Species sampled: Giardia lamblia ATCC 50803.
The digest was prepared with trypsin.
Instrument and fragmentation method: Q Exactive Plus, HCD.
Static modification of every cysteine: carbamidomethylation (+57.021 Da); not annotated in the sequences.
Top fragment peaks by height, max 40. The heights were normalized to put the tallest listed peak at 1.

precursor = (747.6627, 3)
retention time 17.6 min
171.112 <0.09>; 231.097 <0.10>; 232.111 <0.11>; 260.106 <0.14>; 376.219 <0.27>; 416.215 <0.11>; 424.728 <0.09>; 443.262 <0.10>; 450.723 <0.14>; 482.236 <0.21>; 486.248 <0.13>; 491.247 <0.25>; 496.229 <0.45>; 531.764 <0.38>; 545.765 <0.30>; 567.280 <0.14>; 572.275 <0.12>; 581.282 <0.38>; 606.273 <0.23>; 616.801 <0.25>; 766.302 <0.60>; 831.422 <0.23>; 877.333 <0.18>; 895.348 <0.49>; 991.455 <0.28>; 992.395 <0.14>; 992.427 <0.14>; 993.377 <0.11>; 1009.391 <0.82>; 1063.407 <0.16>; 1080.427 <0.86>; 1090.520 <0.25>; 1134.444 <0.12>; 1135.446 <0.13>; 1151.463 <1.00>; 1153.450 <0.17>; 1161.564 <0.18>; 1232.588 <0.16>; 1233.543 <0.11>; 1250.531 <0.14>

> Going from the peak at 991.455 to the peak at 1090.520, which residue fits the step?
The interval measures 99.065 and matches valine (V), residue mass 99.068.

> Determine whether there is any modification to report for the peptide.
No modifications to list.

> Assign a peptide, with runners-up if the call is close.
* KKADGTTECVAANECDDTQK	99%

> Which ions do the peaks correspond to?
171.112: internal VA, 231.097: internal TE, 232.111: internal CV-28, 260.106: internal CV, 376.219: y3, 416.215: b8^2, 443.262: b4, 491.247: y4, 496.229: b9^2, 545.765: b10^2, 572.275: b11-18^2, 581.282: b11^2, 606.273: y5, 616.801: b12^2, 766.302: y6, 831.422: b8, 877.333: y7-18, 895.348: y7, 991.455: b9, 1009.391: y8, 1063.407: y9-17, 1080.427: y9, 1090.520: b10, 1134.444: y10-17, 1135.446: y10-17 iso1, 1151.463: y10, 1161.564: b11, 1232.588: b12, 1250.531: y11

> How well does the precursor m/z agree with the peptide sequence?
The deviation from the calculated m/z of 747.6635 is -1.0 ppm.

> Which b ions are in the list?
b4, b8, b9, b10, b11 and b12.

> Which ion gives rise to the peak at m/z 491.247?
What appears at m/z 491.247 is y4, namely the last 4 residues (DTQK), charge 1+.